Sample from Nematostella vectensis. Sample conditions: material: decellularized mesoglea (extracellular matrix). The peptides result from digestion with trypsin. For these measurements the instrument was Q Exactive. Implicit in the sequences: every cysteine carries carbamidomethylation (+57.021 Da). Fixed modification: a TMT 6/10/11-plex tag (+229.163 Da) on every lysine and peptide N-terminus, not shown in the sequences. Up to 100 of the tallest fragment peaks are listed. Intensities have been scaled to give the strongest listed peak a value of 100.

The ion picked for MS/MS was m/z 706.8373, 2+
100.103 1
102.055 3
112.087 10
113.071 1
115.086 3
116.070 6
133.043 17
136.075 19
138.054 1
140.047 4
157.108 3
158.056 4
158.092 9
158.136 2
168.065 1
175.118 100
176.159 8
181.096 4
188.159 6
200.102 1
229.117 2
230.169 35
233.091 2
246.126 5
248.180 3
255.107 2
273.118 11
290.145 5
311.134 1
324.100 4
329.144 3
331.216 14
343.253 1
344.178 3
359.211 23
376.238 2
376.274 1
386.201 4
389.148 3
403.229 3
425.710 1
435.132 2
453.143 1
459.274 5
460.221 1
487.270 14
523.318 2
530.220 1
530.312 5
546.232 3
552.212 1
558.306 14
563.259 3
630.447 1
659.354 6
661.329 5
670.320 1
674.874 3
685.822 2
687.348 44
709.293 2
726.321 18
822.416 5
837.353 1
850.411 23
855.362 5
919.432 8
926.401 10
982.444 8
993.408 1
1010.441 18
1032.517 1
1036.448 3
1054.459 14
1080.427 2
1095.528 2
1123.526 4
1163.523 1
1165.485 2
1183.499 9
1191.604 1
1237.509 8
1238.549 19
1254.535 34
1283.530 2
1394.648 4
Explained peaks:
mz,ion
175.118,y1 +R
290.145,y2 +D
403.229,y3 +I
563.259,y4 +C
726.321,y5 +Y
855.362,y6 +E
926.401,y7 +A
1054.459,y8 +Q
359.211,b1 +E
487.270,b2 +Q
558.306,b3 +A
687.348,b4 +E
850.411,b5 +Y
1010.441,b6 +C
1123.526,b7 +I
1238.549,b8 +D
157.108,y1-H2O
158.092,y1-NH3
273.118,y2-NH3
386.201,y3-NH3
546.232,y4-NH3
709.293,y5-NH3
837.353,y6-H2O
1036.448,y8-H2O
670.320,b4-NH3
993.408,b6-NH3
331.216,a1
459.274,a2
530.312,a3
659.354,a4
822.416,a5
982.444,a6
1095.528,a7
200.102,int QA
229.117,int ID
311.134,int QAE-H2O
324.100,int YC
329.144,int QAE
389.148,int CID
435.132,int EYC-H2O
453.143,int EYC
552.212,int YCID
102.055,Imm-E
112.087,Imm-R-NH3
133.043,Imm-C(cam)
136.075,Imm-Y
230.169,cleaved tag
Rank 1: EQAEYCIDR
Conf.: 99%
Modifications: only the fixed ones; Formula: C56[13C]4H94N15[15N]O21S; Calculated monoisotopic mass: 1411.6605 Da; Precursor mass error: -0.3 ppm; Explained intensity: 77%; Bond coverage: 8 of 8; Protein match: EF-hand domain-containing protein (NEMVEDRAFT_v1g153193, A8DV03); Location: 364-372; Organism: Nematostella vectensis